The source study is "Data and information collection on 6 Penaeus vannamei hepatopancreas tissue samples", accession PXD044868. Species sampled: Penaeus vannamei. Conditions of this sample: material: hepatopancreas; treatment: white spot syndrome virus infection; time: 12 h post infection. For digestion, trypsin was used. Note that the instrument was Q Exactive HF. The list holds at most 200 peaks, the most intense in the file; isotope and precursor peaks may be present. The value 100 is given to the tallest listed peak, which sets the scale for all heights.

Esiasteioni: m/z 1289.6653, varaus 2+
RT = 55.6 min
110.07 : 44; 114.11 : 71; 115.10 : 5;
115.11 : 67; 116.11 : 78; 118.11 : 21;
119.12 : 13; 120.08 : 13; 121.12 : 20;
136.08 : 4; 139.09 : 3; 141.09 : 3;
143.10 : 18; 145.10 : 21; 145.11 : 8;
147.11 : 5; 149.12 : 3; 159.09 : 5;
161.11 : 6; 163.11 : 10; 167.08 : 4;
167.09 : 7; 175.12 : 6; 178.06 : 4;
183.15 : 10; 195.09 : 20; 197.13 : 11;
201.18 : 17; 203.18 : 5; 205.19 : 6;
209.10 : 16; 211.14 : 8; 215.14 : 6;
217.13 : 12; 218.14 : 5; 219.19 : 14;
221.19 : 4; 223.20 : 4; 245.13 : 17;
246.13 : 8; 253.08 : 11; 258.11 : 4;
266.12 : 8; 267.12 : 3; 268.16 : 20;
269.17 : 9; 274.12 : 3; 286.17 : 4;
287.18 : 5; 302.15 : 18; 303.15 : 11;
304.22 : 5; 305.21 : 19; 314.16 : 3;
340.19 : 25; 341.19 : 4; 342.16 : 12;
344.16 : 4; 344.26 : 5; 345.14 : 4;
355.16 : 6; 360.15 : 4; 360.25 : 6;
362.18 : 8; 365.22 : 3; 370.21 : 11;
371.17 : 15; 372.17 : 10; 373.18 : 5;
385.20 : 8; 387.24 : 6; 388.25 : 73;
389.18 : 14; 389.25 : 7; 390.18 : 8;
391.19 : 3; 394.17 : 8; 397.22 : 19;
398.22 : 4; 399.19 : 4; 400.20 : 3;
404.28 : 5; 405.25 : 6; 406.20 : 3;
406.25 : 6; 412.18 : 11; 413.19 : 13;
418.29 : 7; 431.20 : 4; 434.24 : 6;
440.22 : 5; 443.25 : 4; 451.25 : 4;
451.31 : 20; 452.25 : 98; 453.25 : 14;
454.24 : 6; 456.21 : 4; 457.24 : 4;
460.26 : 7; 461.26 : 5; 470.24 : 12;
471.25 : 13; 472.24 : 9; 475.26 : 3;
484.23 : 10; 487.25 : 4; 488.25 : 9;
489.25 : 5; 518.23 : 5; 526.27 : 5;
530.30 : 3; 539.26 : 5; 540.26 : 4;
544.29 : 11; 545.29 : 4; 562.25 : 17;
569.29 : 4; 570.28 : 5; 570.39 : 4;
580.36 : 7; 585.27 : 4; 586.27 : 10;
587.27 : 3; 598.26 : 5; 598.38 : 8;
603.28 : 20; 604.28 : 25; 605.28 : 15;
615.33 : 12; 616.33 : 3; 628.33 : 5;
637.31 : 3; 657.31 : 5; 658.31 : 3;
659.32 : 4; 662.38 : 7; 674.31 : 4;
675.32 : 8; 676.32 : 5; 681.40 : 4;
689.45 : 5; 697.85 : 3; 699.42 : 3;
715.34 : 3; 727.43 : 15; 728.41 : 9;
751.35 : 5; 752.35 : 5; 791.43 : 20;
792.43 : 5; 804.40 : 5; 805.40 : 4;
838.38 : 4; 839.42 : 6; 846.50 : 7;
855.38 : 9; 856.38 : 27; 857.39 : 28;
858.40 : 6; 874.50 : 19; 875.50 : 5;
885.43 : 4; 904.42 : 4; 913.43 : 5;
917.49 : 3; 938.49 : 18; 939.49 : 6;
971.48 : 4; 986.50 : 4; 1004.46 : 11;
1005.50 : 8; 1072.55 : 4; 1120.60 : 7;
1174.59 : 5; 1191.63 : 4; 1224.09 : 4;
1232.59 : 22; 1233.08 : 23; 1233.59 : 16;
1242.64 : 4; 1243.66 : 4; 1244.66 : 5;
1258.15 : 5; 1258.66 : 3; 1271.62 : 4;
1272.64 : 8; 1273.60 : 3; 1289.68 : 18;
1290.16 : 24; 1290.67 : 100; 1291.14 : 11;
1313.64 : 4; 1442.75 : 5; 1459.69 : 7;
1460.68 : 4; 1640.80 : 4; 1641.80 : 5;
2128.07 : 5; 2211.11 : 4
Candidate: [iTRAQ8plex]-M[Oxidation]PLEFPTAEGLTDQLAFGHAL, 99%
Modified residues: an iTRAQ 8-plex tag on the N-terminus and oxidation on M1
Monoisotopic mass: 2577.3092 Da
Mass error: +2.7 ppm
Matched intensity: 32%
Observed mass: 2577.316 Da
Order taken from the database: P2-L3, P6-T7, A8-E9, G10-L11, D13-Q14, H19-L21
Annotation:
110.07 → imm. H
114.11 → reporter
115.11 → reporter
116.11 → reporter
118.11 → reporter
119.12 → reporter
121.12 → reporter
258.11 → int. AEG
266.12 → int. GHA
305.21 → intact tag
340.19 → y3
342.16 → int. FGH
345.14 → int. TDQ
397.22 → y4
398.22 → y4 13C
399.19 → int. PTAE
452.25 → b1
453.25 → b1 13C
460.26 → int. QLAF
461.26 → int. QLAF 13C
487.25 → int. PLEF
544.29 → y5
545.29 → y5 13C
569.29 → int. PTAEGL
615.33 → y6
616.33 → y6 13C
662.38 → b3
728.41 → y7
791.43 → b4
885.43 → y17-18^2+
938.49 → b5
939.49 → b5 13C
971.48 → y9
1072.55 → y10
1242.64 → y12
1442.75 → y14
1640.80 → y16
1641.80 → y16 13C